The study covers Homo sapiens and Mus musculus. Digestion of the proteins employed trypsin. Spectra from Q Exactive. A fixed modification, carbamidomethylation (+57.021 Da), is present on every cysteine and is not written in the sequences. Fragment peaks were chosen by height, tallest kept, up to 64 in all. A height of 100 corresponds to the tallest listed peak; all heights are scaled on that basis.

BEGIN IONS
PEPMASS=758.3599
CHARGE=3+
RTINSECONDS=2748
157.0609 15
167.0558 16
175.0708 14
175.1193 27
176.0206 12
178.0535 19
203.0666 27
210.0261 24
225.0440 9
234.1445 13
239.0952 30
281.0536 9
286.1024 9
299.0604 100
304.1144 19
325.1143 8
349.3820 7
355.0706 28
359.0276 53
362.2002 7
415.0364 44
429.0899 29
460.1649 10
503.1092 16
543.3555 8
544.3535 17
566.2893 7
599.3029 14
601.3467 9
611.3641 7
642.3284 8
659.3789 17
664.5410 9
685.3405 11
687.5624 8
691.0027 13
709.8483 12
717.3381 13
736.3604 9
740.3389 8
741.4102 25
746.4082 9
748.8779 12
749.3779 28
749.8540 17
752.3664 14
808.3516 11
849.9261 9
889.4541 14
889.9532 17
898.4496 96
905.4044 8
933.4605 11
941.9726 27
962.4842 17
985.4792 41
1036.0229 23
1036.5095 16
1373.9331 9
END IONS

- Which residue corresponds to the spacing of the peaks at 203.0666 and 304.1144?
  Here the gap is 101.0478, a match for threonine (T) with its residue mass of 101.0477.

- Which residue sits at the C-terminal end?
  Lysine, i.e. K.

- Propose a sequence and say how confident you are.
  * SDTSSPEVRQSHSESPSLQSK | confident, 99%

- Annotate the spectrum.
  898.4496 y16(2+), 985.4792 y18(2+), 203.0666 b2, 941.9726 y17(2+), 1036.0229 y19(2+), 304.1144 b3, 659.3789 y6, 962.4842 y9, 889.9532 y16-NH3(2+), 752.3664 prec-H2O(3+), 175.0708 a2, 889.4541 y16-H2O(2+), 234.1445 y2, 933.4605 y17-NH3(2+), 460.1649 b5-H2O, 286.1024 b3-H2O, 849.9261 y15(2+), 746.4082 y7, 362.2002 y3